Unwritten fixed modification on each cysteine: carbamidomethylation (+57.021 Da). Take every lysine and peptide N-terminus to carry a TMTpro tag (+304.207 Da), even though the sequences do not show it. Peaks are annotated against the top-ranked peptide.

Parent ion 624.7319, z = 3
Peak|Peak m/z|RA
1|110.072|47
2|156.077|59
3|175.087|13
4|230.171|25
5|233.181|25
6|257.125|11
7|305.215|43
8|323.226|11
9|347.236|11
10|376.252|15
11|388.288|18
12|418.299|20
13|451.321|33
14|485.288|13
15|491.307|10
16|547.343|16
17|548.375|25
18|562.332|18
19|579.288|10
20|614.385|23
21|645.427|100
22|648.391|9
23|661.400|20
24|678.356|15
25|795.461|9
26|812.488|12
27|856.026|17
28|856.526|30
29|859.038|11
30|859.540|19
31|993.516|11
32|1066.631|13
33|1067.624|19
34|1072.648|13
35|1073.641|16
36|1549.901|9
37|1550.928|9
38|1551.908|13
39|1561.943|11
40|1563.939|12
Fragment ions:
451.32 → y1
548.38 → y2
645.43 → y3
418.30 → b1
547.34 → b2
648.39 → b3
795.46 → b4
614.39 → b5++
305.22 → tag ion
Peptide: LETFKPPK
Match confidence: firm
Mods: only the fixed ones
Formula: C70[13C]21H149N13[15N]6O21
Calculated mass: 1871.1702 Da
Share of listed intensity explained: 34%
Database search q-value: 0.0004
Residues the ladder does not order: none

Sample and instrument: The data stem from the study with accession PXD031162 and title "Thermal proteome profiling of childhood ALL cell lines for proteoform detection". Organism: Homo sapiens. Recorded for this sample: material: cells; health: childhood B cell precursor acute lymphoblastic leukemia; extract: soluble protein after heat treatment; fraction: 55. Digestion was done with trypsin. MS2 spectra: HCD, acquired on Q Exactive HF.